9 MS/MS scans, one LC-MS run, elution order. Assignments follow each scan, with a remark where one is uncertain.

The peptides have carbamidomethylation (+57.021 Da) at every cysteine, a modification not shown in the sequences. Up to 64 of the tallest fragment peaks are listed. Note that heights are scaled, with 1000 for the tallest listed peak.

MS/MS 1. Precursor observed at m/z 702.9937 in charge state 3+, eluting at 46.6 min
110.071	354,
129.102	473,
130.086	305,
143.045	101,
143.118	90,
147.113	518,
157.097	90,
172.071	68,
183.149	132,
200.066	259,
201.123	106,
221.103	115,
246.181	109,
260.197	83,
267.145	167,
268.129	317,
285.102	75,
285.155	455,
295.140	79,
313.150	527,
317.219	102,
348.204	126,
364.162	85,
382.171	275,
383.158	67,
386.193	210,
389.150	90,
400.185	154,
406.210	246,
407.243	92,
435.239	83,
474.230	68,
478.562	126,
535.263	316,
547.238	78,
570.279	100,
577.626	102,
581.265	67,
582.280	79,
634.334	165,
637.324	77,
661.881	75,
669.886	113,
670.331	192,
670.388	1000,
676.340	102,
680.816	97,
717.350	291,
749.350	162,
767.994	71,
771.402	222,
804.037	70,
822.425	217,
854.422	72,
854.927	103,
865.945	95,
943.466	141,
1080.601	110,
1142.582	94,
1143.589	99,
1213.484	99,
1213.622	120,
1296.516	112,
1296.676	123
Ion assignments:
m/z 147.11: y1
m/z 129.10: y1-H2O
m/z 110.07: imm. H
m/z 268.13: y4++
m/z 130.09: y1-NH3
m/z 406.21: y3
m/z 386.19: y6++
m/z 348.20: int. PLH
m/z 246.18: y2
m/z 389.15: int. VEC
Putative IDs: {"(+43.01)-N(+0.98)GLSPLHMAAQGDHVECVK": 0.85}
Formula: C87H139N27O30S2
Measured neutral mass: 2105.959 Da

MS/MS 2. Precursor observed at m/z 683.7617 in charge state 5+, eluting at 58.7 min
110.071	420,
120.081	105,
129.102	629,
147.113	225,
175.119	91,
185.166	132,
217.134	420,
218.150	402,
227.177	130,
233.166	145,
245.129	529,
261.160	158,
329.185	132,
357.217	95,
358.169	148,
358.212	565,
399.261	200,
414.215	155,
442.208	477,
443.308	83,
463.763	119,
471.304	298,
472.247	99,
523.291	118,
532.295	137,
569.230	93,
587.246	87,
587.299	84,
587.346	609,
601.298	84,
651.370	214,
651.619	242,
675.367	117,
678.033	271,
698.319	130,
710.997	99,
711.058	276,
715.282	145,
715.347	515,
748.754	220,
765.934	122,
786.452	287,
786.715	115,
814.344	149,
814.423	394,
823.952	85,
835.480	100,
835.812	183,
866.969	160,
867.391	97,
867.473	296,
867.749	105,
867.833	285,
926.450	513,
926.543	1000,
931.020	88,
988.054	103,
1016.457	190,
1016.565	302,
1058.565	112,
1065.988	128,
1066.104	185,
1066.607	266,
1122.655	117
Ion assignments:
m/z 129.10: y1-H2O
m/z 587.35: y10++
m/z 218.15: y2
m/z 814.42: y14-H2O++
m/z 711.06: y19+++
m/z 678.03: y18+++
m/z 147.11: y1
m/z 748.75: y20+++
m/z 358.17: b6++
m/z 329.19: y3-H2O
m/z 698.32: b6-NH3
m/z 523.29: y9++
m/z 120.08: imm. F
m/z 472.25: b4
m/z 357.22: b3
m/z 601.30: b5
Putative IDs: {"VKEDENVPFLLVGNKSDLEDKRQVSVEEAK": 0.60}
Measured neutral mass: 3413.772 Da

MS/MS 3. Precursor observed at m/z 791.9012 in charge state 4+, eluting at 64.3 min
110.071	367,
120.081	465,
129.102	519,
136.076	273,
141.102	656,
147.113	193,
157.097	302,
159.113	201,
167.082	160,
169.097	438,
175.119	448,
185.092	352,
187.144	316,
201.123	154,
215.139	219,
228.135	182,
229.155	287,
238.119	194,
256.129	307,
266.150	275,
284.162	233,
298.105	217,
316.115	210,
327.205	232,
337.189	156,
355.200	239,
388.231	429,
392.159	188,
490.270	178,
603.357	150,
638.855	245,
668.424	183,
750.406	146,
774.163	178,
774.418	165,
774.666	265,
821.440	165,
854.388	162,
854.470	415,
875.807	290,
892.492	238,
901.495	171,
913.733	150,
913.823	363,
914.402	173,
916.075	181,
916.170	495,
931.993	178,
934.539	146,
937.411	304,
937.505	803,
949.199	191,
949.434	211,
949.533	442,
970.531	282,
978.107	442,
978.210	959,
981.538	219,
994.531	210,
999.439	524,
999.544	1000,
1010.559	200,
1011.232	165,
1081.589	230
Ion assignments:
m/z 141.10: a2
m/z 120.08: imm. F
m/z 175.12: y1
m/z 169.10: b2
m/z 388.23: y3
m/z 256.13: b3
m/z 266.15: int. PSV-H2O
m/z 355.20: b4
m/z 892.49: b9
m/z 284.16: int. PSV
m/z 327.21: a4
m/z 238.12: b3-H2O
m/z 228.14: a3
m/z 490.27: b10++
m/z 337.19: b4-H2O
Putative IDs: {"APSVANPVRSPPELGERPDELGFVM(+15.99)DNVR": 0.90}
Formula: C136H218N40O45S
Measured neutral mass: 3163.576 Da

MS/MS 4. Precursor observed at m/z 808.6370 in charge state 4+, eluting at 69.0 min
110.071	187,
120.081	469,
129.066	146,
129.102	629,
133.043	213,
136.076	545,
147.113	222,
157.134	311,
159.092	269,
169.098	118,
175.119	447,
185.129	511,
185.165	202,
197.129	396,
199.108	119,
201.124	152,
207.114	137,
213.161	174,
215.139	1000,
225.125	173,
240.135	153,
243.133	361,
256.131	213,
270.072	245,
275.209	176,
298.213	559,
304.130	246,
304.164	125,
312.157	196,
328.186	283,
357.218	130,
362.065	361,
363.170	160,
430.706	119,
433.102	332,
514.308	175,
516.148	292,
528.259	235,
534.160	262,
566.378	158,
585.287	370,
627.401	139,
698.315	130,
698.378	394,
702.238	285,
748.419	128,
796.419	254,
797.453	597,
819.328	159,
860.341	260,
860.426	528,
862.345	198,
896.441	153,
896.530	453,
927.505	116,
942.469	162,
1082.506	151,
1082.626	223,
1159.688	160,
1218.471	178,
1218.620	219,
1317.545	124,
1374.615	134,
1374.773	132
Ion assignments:
m/z 215.14: a2
m/z 120.08: imm. F
m/z 175.12: y1
m/z 243.13: b2
m/z 159.09: imm. W
m/z 528.26: y4
m/z 133.04: imm. C(cam)
m/z 110.07: imm. H
m/z 225.13: b2-H2O
m/z 304.16: y2
Putative IDs: {"(+42.01)-VTNGAFTGEISPGMIKDCGATWVVLGHSER": 0.55}
Measured neutral mass: 3230.519 Da

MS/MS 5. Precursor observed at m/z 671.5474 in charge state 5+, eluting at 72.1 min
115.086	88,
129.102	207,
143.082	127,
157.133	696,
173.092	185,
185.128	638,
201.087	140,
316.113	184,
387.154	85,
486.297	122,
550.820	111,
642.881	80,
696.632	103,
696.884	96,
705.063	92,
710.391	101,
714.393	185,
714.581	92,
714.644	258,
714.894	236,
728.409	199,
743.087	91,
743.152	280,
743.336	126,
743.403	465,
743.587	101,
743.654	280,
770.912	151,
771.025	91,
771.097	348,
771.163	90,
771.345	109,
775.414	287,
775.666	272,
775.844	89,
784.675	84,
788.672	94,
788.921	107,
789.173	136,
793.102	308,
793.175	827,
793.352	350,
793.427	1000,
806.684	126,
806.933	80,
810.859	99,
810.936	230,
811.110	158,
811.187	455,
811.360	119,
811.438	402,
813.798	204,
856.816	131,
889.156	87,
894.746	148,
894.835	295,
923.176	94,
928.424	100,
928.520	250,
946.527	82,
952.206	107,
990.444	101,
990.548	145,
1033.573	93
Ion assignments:
m/z 157.13: a2
m/z 185.13: b2
m/z 486.30: y8++
m/z 550.82: y9++
Putative IDs: {"LAAEDATNEKQALQGEREGLEETLRNLQAR": 0.60}
Measured neutral mass: 3352.701 Da

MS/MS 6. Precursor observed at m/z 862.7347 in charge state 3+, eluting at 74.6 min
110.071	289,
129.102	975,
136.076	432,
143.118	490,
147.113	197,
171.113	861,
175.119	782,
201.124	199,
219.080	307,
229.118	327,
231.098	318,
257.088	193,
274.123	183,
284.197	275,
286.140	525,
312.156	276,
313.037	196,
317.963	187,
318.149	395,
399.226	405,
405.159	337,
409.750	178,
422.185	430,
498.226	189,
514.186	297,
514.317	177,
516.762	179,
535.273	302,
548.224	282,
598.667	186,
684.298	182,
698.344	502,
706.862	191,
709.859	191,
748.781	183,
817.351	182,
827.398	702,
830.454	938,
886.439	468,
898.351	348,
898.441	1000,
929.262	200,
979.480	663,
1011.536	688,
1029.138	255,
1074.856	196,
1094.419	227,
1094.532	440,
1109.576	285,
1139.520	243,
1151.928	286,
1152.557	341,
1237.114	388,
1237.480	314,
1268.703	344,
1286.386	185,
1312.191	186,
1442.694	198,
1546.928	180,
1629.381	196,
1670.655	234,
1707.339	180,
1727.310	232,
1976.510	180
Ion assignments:
m/z 171.11: b2
m/z 175.12: y1
m/z 143.12: a2
m/z 136.08: imm. Y
m/z 422.19: y3
m/z 399.23: b4
m/z 405.16: y3-NH3
m/z 535.27: y4
m/z 284.20: b3
Putative IDs: {"IGLDTEGETCGNAEKLAEYICSR": 0.90}
Formula: C106H172N30O41S2
Measured neutral mass: 2585.182 Da

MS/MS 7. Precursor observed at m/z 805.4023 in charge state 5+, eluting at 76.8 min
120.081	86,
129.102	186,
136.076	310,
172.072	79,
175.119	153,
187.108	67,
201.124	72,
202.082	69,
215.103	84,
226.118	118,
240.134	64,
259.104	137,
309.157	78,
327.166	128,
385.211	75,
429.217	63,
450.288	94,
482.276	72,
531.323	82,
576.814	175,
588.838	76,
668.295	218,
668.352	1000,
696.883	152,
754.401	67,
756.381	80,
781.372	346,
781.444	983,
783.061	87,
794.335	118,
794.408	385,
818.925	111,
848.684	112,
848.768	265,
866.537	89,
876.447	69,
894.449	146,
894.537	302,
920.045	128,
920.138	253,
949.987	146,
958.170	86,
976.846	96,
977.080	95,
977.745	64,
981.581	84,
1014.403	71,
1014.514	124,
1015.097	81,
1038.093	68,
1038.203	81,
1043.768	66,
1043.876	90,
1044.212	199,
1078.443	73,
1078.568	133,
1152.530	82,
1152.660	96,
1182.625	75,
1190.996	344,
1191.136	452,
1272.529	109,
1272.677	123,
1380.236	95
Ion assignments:
m/z 668.35: b6
m/z 781.44: b7
m/z 794.41: y19+++
m/z 136.08: imm. Y
m/z 576.81: b11++
m/z 175.12: y1
m/z 696.88: y11++
m/z 1078.57: b10-NH3
m/z 818.93: y13++
m/z 450.29: y3
m/z 120.08: imm. F
m/z 531.32: y8++
m/z 588.84: y9++
m/z 482.28: b4
m/z 754.40: y12++
Putative IDs: {"(-17.03)-QRITADLLSNGIDVYPQKEFDEDSEDRLVNEKFR": 0.60}
Measured neutral mass: 4021.975 Da

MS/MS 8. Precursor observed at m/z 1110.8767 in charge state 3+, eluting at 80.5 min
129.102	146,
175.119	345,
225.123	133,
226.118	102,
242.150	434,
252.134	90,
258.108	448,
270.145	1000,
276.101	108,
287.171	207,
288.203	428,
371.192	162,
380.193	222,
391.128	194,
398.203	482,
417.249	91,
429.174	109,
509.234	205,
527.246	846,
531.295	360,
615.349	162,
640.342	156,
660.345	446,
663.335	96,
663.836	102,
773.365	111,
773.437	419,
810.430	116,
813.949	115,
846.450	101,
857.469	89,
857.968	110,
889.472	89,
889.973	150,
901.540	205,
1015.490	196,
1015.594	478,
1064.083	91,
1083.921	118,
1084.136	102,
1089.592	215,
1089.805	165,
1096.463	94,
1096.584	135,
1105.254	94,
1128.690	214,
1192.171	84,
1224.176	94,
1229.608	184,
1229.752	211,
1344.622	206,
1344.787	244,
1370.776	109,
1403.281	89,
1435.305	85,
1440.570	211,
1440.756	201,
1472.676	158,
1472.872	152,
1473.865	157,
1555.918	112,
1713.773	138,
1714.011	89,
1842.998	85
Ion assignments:
m/z 288.20: y2
m/z 531.30: y4
m/z 175.12: y1
m/z 615.35: y10++
m/z 417.25: y3
Putative IDs: {"(+43.01)-QLQELEDKQN(+0.98)ADISAMQDTINKLENELR": 0.20, "(+43.01)-QLQELEDKQNADISAMQ(+0.98)DTINKLENELR": 0.15, "(+43.01)-QLQELEDKQ(+0.98)NADISAMQDTINKLENELR": 0.10, "(+43.01)-QLQ(+0.98)ELEDKQNADISAMQDTINKLENELR": 0.10}
Measured neutral mass: 3329.608 Da

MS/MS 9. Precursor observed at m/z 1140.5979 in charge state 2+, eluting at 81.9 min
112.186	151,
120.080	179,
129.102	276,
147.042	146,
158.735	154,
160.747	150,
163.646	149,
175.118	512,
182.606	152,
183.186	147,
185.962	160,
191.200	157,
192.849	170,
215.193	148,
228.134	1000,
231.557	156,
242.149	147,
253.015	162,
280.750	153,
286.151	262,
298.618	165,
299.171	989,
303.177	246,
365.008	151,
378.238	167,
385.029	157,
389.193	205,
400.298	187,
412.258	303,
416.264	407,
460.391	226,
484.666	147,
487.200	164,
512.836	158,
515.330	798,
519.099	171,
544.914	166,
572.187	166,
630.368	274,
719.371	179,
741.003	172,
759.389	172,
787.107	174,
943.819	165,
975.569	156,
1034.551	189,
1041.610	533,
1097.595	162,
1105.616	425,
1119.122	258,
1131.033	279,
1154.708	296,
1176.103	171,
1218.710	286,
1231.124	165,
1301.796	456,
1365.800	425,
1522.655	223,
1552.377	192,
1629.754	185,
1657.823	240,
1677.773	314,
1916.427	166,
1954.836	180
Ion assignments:
m/z 228.13: b3
m/z 299.17: b4
m/z 515.33: y4
m/z 175.12: y1
m/z 416.26: y3
m/z 412.26: b5
m/z 129.10: a2
m/z 286.15: y2-NH3
m/z 303.18: y2
m/z 120.08: imm. F
m/z 759.39: y6-H2O
m/z 242.15: int. VAA
Putative IDs: {"GVAALQNNFFITNLM(+15.99)DVLQR": 0.90}
Formula: C101H162N28O30S
Measured neutral mass: 2279.181 Da

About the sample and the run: The sample was taken from Homo sapiens. Proteolytic enzyme: trypsin. The fragmentation method was HCD.